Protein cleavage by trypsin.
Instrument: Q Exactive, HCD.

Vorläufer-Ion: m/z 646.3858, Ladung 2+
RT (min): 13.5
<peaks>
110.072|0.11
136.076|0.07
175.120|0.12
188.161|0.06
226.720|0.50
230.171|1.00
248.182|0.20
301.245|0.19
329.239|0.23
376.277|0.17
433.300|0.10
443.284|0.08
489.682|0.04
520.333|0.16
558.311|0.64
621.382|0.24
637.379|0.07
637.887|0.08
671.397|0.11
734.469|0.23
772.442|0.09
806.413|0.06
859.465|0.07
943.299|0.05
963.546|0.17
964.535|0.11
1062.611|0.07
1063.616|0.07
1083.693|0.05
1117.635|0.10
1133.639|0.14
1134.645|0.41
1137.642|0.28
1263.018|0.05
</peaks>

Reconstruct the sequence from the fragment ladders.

The precursor at m/z 646.3858, charge 2+, has a neutral mass of 1290.757 Da.

y series, read from the C-terminus, starting from water plus a proton (19.018):
y1 376.277: +357.259 = K(+229.16)
y2 433.300: +57.023 = G
y3 520.333: +87.033 = S
y4 621.382: +101.049 = T
y5 734.469: +113.087 = L/I
y7 963.546: +229.077 = a gap, perhaps D + N
The whole peptide (MH+) lies 328.22 above the last y ion, matching V with the terminal +229.16

b ladder from the N-terminus, baseline proton = 1.007:
b1 329.239: +328.232 = V with the terminal +229.16
b2 443.284: +114.045 = N
b3 558.311: +115.027 = D
b4 671.397: +113.086 = L/I
b5 772.442: +101.045 = T
b6 859.465: +87.023 = S
MH+ minus water minus the last b ion: 414.29 = a gap, perhaps G + K(+229.16)

It matches (+229.16)-VNDITSGK(+229.16), which is 1290.755 Da by calculation. Note that the steps do not separate L from I.

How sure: 0.90
Peak identities:
230.171: cleaved tag
301.245: a(1)
329.239: b(1)
376.277: y(1)
433.300: y(2)
443.284: b(2)
520.333: y(3)
558.311: b(3)
621.382: y(4)
637.379: precursor-H2O++
637.887: precursor-H2O++ iso1
671.397: b(4)
734.469: y(5)
772.442: b(5)
859.465: b(6)
963.546: y(7)
964.535: y(7) iso1